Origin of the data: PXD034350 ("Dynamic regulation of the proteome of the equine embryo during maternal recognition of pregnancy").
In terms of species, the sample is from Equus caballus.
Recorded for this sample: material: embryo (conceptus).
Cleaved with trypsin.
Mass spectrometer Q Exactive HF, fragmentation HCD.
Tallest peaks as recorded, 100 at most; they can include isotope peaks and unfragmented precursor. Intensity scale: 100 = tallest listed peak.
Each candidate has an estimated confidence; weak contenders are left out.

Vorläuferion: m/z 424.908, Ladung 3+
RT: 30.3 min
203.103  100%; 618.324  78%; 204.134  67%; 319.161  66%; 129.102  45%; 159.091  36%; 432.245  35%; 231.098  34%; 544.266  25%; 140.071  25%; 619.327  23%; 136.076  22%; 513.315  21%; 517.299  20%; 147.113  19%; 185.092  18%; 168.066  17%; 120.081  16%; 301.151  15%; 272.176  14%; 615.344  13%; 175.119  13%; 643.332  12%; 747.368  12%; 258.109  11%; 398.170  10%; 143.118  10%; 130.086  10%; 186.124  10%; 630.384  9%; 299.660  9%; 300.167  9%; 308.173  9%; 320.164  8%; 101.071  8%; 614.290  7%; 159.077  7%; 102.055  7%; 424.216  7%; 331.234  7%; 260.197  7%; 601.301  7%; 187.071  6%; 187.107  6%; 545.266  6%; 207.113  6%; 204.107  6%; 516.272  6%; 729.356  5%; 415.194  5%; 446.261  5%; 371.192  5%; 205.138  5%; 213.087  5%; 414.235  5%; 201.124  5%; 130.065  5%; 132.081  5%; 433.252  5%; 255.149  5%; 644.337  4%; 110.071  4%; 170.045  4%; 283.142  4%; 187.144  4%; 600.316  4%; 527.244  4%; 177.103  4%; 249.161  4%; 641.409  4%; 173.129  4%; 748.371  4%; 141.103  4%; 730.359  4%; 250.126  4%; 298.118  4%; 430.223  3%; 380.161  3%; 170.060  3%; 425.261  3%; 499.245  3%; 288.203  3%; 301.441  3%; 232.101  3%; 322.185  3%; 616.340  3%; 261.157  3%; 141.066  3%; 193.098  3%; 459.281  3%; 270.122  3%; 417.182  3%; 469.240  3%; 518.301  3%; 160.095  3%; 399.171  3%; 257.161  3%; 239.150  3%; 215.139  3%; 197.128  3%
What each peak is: nothing assigned
Sequence: unknown
Measured neutral mass: 1271.702 Da